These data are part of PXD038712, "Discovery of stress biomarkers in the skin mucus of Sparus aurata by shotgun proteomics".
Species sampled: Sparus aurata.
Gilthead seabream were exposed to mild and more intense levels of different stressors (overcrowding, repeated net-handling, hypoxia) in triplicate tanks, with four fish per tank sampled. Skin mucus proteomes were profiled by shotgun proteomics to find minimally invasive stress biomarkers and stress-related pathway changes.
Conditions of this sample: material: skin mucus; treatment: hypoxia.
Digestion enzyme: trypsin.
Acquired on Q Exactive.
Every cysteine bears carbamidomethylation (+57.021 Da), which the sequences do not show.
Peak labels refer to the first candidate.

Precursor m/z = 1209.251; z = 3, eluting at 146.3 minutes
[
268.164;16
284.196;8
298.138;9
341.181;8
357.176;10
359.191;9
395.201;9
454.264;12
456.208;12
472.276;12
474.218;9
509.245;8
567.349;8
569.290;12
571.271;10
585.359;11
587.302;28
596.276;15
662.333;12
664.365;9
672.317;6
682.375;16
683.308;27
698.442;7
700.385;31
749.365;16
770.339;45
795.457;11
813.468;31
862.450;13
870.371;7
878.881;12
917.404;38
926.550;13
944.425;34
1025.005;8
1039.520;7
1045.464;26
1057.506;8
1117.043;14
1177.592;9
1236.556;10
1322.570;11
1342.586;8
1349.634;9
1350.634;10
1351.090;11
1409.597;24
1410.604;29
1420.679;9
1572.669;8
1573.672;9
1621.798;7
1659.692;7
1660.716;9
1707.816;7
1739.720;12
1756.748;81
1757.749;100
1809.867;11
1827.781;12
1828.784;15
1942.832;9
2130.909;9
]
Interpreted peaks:
* 1757.75 = y15 M+1
* 1756.75 = y15
* 770.34 = y7
* 917.40 = y8
* 700.39 = b7
* 813.47 = b8
* 1410.60 = y12 M+1
* 587.30 = b6
* 683.31 = y6
* 1045.46 = y9
* 1409.60 = y12
* 682.38 = b7-H2O
* 268.16 = internal PVA
* 1828.78 = y16 M+1
* 596.28 = y5
* 926.55 = b9
* 1827.78 = y16
* 1739.72 = y15-NH3
* 878.88 = y15^2
* 456.21 = b5-H2O
* 569.29 = b6-H2O
* 1322.57 = y11
* 795.46 = b8-H2O
* 571.27 = internal PVASTD
* 298.14 = b3-H2O
* 474.22 = b5
* 1573.67 = y13 M+1
* 395.20 = y3
* 359.19 = internal ISTG
* 284.20 = internal GLL
* 509.25 = y4
* 1572.67 = y13
* 870.37 = y15-NH3^2
* 1659.69 = y14
Match: DISTGLLLLPVASTDTSNAPSYSNYQFSSSNGRY
Confidence in the match: 99%
Formula: C158H241N41O57
Calculated mass: 3624.7220 Da
Backbone bonds with an ion: 18 of 33
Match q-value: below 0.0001
Protein: Envoplakin-like (LOC115575925, A0A671TZM8)
Protein positions: 1676-1709
Taxon: Sparus aurata
Measured neutral mass: 3624.731 Da
Residues the ladder does not order: D1-G5, P10-N18, N24-Y25, G32-Y34